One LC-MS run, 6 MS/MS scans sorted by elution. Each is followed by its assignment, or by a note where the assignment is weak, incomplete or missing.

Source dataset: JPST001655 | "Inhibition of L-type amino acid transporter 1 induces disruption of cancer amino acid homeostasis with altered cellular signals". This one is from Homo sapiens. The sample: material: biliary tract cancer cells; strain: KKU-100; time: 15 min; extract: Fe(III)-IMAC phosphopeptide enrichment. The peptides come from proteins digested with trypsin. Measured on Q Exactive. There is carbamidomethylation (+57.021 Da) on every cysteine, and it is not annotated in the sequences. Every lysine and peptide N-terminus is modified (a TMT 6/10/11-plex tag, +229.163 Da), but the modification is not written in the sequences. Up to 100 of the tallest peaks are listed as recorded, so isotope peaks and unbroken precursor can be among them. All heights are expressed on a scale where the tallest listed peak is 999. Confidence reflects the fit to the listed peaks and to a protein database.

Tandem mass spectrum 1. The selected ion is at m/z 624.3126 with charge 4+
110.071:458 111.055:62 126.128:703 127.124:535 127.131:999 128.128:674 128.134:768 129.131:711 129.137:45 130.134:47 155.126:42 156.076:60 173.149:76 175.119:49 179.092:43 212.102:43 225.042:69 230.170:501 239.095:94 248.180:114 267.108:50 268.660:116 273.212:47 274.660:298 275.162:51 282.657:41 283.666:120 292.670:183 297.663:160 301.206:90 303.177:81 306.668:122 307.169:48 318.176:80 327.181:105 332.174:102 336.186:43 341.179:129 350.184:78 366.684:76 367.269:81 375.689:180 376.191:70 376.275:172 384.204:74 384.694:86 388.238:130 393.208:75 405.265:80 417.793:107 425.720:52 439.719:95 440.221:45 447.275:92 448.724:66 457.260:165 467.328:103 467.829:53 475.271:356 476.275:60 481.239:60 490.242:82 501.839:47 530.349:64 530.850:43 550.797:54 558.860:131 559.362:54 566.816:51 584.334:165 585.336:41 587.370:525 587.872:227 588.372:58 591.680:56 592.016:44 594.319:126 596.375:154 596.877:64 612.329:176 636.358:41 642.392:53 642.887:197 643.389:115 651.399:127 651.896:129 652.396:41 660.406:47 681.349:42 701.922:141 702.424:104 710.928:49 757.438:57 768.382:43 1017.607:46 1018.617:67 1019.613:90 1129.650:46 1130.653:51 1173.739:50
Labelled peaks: [(376.275, "y1"), (367.269, "y2^2"), (417.793, "y3^2"), (467.328, "y4^2"), (636.358, "y8^2"), (301.206, "b1"), (388.238, "b2"), (475.271, "b3"), (612.329, "b4"), (306.668, "b4^2"), (350.184, "b5^2"), (501.839, "y5-H3PO4^2"), (530.349, "y6-H3PO4^2"), (558.860, "y7-H3PO4^2"), (1173.739, "y8-H3PO4"), (587.370, "y8-H3PO4^2"), (651.399, "y9-H3PO4^2"), (701.922, "y10-H3PO4^2"), (457.260, "b3-H2O"), (594.319, "b4-H2O"), (297.663, "b4-H2O^2"), (681.349, "b5-H2O"), (341.179, "b5-H2O^2"), (768.382, "b6-H3PO4"), (384.694, "b6-H3PO4^2"), (448.724, "b7-H3PO4^2"), (273.212, "a1"), (447.275, "a3"), (584.334, "a4"), (110.071, "immonium H"), (230.170, "cleaved tag"), (126.128, "tag reporter"), (127.124, "tag reporter"), (127.131, "tag reporter"), (128.128, "tag reporter"), (128.134, "tag reporter"), (129.131, "tag reporter"), (129.137, "tag reporter"), (130.134, "tag reporter"), (307.169, "b4^2 13C"), (467.829, "y4^2 13C"), (476.275, "b3 13C"), (530.850, "y6-H3PO4^2 13C"), (559.362, "y7-H3PO4^2 13C"), (585.336, "a4 13C"), (587.872, "y8-H3PO4^2 13C"), (588.372, "y8-H3PO4^2 13C2"), (651.896, "y9-H3PO4^2 13C"), (652.396, "y9-H3PO4^2 13C2"), (702.424, "y10-H3PO4^2 13C")]
Call: ASSHSS[Phospho]QTQGGGS[Phospho]VTKK (60%); else ASSHS[Phospho]SQTQGGGS[Phospho]VTKK (40%)
Too few site-determining ions to place the modification firmly.
Precursor neutral mass: 2493.221 Da

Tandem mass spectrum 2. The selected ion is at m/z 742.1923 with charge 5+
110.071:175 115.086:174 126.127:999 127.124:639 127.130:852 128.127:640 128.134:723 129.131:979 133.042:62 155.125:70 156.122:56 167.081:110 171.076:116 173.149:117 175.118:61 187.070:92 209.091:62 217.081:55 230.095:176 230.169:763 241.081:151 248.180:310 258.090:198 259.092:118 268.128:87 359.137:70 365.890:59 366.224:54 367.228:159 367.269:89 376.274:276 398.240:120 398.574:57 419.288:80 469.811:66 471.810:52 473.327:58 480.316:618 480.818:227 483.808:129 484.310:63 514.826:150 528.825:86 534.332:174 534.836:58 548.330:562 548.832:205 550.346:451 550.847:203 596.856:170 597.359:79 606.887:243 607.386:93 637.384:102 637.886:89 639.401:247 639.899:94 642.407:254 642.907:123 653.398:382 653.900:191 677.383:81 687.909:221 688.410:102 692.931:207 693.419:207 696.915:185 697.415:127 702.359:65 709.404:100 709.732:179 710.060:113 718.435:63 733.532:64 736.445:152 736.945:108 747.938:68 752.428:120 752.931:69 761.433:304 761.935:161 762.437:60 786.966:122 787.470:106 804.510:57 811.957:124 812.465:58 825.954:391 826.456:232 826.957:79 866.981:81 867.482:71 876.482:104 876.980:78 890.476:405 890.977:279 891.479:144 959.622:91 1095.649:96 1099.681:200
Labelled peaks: [(376.274, "y1"), (733.532, "y2"), (367.269, "y2^2"), (959.622, "y4"), (367.228, "b1"), (480.316, "b2"), (419.288, "b3^2"), (483.808, "b4^2"), (1095.649, "b5"), (548.330, "b5^2"), (365.890, "b5^3"), (596.856, "b6^2"), (398.240, "b6^3"), (653.398, "b7^2"), (696.915, "b8^2"), (761.433, "b9^2"), (825.954, "b10^2"), (890.476, "b11^2"), (514.826, "y5-H3PO4^2"), (1099.681, "y6-H3PO4"), (550.346, "y6-H3PO4^2"), (606.887, "y7-H3PO4^2"), (642.407, "y8-H3PO4^2"), (692.931, "y9-H3PO4^2"), (736.445, "y10-H3PO4^2"), (786.966, "y11-H3PO4^2"), (866.981, "y12-H3PO4^2"), (687.909, "b8-H2O^2"), (752.428, "b9-H2O^2"), (217.081, "SE internal"), (230.095, "PC-CO internal"), (241.081, "EE-H2O internal"), (258.090, "PC internal"), (259.092, "EE internal"), (359.137, "PCT internal"), (110.071, "immonium H"), (133.042, "immonium C(cam)"), (230.169, "cleaved tag"), (126.127, "tag reporter"), (127.124, "tag reporter"), (127.130, "tag reporter"), (128.127, "tag reporter"), (128.134, "tag reporter"), (129.131, "tag reporter"), (366.224, "b5^3 13C"), (398.574, "b6^3 13C"), (484.310, "b4^2 13C"), (548.832, "b5^2 13C"), (550.847, "y6-H3PO4^2 13C"), (597.359, "b6^2 13C"), (607.386, "y7-H3PO4^2 13C"), (642.907, "y8-H3PO4^2 13C"), (653.900, "b7^2 13C"), (688.410, "b8-H2O^2 13C"), (697.415, "b8^2 13C"), (736.945, "y10-H3PO4^2 13C"), (752.931, "b9-H2O^2 13C"), (761.935, "b9^2 13C"), (762.437, "b9^2 13C2"), (787.470, "y11-H3PO4^2 13C"), (826.456, "b10^2 13C"), (826.957, "b10^2 13C2"), (867.482, "y12-H3PO4^2 13C"), (890.977, "b11^2 13C"), (891.479, "b11^2 13C2")]
Call: HIKEEPLSEEEPCTSTAIAS[Phospho]PEKK (99%)
Formula: C147[13C]16H269N34[15N]4O54PS; Precursor error: -2.6 ppm; Bonds covered: 14 of 23; Precursor neutral mass: 3705.925 Da

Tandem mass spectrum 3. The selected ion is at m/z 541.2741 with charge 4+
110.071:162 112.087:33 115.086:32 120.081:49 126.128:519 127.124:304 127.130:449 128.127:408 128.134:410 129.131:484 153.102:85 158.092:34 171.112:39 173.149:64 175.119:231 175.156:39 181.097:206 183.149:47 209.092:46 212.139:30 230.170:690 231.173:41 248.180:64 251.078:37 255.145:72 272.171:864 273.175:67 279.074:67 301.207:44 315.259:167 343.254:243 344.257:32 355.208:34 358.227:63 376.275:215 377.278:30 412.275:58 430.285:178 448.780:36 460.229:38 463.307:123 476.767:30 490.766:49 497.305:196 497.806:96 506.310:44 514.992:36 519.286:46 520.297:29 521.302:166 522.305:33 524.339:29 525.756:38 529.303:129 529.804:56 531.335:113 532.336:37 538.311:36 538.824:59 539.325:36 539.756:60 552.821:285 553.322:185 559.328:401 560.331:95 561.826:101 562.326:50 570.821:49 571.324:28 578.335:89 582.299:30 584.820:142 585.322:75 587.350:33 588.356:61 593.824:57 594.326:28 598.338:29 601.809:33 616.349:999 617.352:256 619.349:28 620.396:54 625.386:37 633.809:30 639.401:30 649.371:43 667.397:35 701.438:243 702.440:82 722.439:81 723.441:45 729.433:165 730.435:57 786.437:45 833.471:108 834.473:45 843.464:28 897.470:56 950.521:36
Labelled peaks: [(175.119, "y1"), (272.171, "y2"), (343.254, "b1"), (430.285, "b2"), (559.328, "b3"), (616.349, "b4"), (729.433, "b5"), (158.092, "y1-NH3"), (255.145, "y2-NH3"), (355.208, "y3-H3PO4"), (529.303, "y7-H3PO4^2"), (412.275, "b2-H2O"), (598.338, "b4-H2O"), (315.259, "a1"), (531.335, "a3"), (588.356, "a4"), (701.438, "a5"), (171.112, "GL internal"), (251.078, "PT[Phospho]-CO internal"), (279.074, "PT[Phospho] internal"), (112.087, "immonium R-NH3"), (230.170, "cleaved tag"), (126.128, "tag reporter"), (127.124, "tag reporter"), (127.130, "tag reporter"), (128.127, "tag reporter"), (128.134, "tag reporter"), (129.131, "tag reporter"), (231.173, "cleaved tag 13C"), (273.175, "y2 13C"), (344.257, "b1 13C"), (529.804, "y7-H3PO4^2 13C"), (532.336, "a3 13C"), (560.331, "b3 13C"), (617.352, "b4 13C"), (702.440, "a5 13C"), (730.435, "b5 13C")]
Call: ISEGLPT[Phospho]PTKM[Oxidation]T[Phospho]PR (95%)
Formula: C82[13C]8H156N20[15N]2O32P2S; Precursor error: +0.5 ppm; Bonds covered: 7 of 13; Precursor neutral mass: 2161.067 Da

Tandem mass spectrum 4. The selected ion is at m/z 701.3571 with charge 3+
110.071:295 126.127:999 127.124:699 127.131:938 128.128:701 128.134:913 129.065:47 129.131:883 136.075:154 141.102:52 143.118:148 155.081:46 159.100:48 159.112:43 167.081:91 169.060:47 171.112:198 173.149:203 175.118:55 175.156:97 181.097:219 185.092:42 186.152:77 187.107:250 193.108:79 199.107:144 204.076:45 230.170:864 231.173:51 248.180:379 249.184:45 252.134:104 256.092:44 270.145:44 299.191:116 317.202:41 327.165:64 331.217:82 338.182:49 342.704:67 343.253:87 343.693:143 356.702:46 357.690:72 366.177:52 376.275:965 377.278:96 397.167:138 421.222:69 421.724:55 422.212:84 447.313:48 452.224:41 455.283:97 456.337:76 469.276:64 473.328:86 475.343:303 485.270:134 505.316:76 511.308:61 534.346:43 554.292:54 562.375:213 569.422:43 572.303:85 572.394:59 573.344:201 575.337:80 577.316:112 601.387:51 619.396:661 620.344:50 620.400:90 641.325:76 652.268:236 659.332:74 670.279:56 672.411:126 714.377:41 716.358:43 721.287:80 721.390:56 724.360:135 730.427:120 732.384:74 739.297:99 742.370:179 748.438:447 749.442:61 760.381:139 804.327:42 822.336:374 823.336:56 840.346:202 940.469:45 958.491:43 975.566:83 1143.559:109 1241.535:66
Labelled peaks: [(376.275, "y1"), (475.343, "y2"), (562.375, "y3"), (619.396, "y4"), (748.438, "y5"), (975.566, "y8"), (397.167, "b1"), (670.279, "b3"), (1241.535, "b10"), (601.387, "y4-H2O"), (730.427, "y5-H2O"), (485.270, "b2-H3PO4"), (572.303, "b3-H3PO4"), (652.268, "b3-H2O"), (659.332, "b4-H3PO4"), (739.297, "b4-H2O"), (760.381, "b5-H3PO4"), (840.346, "b5-H2O"), (1143.559, "b10-H3PO4"), (252.134, "PTA-H2O internal"), (270.145, "PTA internal"), (327.165, "PTAG internal"), (230.170, "cleaved tag"), (126.127, "tag reporter"), (127.124, "tag reporter"), (127.131, "tag reporter"), (128.128, "tag reporter"), (128.134, "tag reporter"), (129.131, "tag reporter"), (231.173, "cleaved tag 13C"), (377.278, "y1 13C"), (620.400, "y4 13C"), (749.442, "y5 13C")]
Call: S[Phospho]WSSTPTAGGIEGSVK (95%)
Formula: C83[13C]8H147N20[15N]2O32P; Precursor error: -0.2 ppm; Bonds covered: 9 of 15; Precursor neutral mass: 2101.049 Da

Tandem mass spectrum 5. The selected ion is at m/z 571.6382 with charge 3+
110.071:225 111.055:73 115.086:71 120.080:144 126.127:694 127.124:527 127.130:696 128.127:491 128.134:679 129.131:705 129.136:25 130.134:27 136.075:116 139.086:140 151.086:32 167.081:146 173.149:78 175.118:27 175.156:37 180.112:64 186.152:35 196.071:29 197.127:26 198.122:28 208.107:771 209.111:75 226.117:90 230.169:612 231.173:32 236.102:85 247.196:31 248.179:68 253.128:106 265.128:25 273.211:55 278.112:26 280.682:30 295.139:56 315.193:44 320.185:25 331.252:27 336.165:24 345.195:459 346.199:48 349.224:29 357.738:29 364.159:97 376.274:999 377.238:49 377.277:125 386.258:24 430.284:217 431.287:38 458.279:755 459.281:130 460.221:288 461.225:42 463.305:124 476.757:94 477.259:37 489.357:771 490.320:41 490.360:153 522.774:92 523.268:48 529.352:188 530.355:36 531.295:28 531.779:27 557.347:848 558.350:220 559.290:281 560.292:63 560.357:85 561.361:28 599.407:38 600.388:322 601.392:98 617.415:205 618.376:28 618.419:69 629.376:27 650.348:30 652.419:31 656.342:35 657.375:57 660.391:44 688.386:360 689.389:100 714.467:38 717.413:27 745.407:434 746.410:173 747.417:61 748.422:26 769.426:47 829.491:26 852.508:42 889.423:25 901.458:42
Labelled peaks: [(376.274, "y1"), (489.357, "y2"), (617.415, "y3"), (714.467, "y4"), (357.738, "y4^2"), (345.195, "b1"), (458.279, "b2"), (557.347, "b3"), (688.386, "b4"), (745.407, "b5"), (599.407, "y3-H2O"), (600.388, "y3-NH3"), (349.224, "y4-NH3^2"), (901.458, "b7-H3PO4"), (430.284, "a2"), (529.352, "a3"), (660.391, "a4"), (717.413, "a5"), (198.122, "PQ-CO internal"), (226.117, "PQ internal"), (230.169, "cleaved tag"), (126.127, "tag reporter"), (127.124, "tag reporter"), (127.130, "tag reporter"), (128.127, "tag reporter"), (128.134, "tag reporter"), (129.131, "tag reporter"), (129.136, "tag reporter"), (130.134, "tag reporter"), (231.173, "cleaved tag 13C"), (346.199, "b1 13C"), (377.277, "y1 13C"), (431.287, "a2 13C"), (459.281, "b2 13C"), (490.360, "y2 13C"), (530.355, "a3 13C"), (558.350, "b3 13C"), (601.392, "y3-NH3 13C"), (618.419, "y3 13C"), (689.389, "b4 13C"), (746.410, "b5 13C"), (747.417, "b5 13C2"), (748.422, "b5 13C3")]
Call: DLVMGSS[Phospho]PQLK (95%)
Formula: C66[13C]8H128N15[15N]2O24PS; Precursor error: -3.4 ppm; Bonds covered: 9 of 10; Precursor neutral mass: 1711.893 Da

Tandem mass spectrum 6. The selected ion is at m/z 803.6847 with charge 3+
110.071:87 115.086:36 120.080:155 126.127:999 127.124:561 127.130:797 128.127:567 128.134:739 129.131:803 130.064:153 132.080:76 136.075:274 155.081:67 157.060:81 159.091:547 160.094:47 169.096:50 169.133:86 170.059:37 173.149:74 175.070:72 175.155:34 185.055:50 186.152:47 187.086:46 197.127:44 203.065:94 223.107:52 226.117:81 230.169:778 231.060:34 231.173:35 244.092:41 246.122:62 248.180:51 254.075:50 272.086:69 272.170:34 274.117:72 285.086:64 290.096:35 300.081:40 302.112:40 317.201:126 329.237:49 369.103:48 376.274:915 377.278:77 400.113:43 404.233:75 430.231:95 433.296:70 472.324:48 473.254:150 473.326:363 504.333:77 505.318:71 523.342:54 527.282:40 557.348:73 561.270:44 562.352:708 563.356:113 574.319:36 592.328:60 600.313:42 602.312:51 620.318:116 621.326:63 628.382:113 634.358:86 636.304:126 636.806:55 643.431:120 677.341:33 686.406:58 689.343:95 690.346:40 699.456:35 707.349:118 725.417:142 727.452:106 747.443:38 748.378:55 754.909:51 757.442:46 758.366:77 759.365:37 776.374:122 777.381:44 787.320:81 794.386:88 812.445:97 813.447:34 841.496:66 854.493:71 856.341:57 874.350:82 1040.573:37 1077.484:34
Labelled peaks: [(376.274, "y1"), (562.352, "y2"), (725.417, "y3"), (812.445, "y4"), (317.201, "b1"), (404.233, "b2"), (473.254, "b3-H3PO4"), (620.318, "b4-H3PO4"), (707.349, "b5-H3PO4"), (787.320, "b5-H2O"), (794.386, "b6-H3PO4"), (874.350, "b6-H2O"), (272.086, "DSS-H2O internal"), (290.096, "DSS internal"), (120.080, "immonium F"), (136.075, "immonium Y"), (159.091, "immonium W"), (230.169, "cleaved tag"), (126.127, "tag reporter"), (127.124, "tag reporter"), (127.130, "tag reporter"), (128.127, "tag reporter"), (128.134, "tag reporter"), (129.131, "tag reporter"), (160.094, "immonium W 13C"), (231.173, "cleaved tag 13C"), (377.278, "y1 13C"), (563.356, "y2 13C"), (621.326, "b4-H3PO4 13C"), (813.447, "y4 13C")]
Call: SSS[Phospho]FSSWDDSSDSYWK (90%)
Formula: C98[13C]8H148N21[15N]2O39P; Precursor error: +3.0 ppm; Bonds covered: 6 of 15; Precursor neutral mass: 2408.032 Da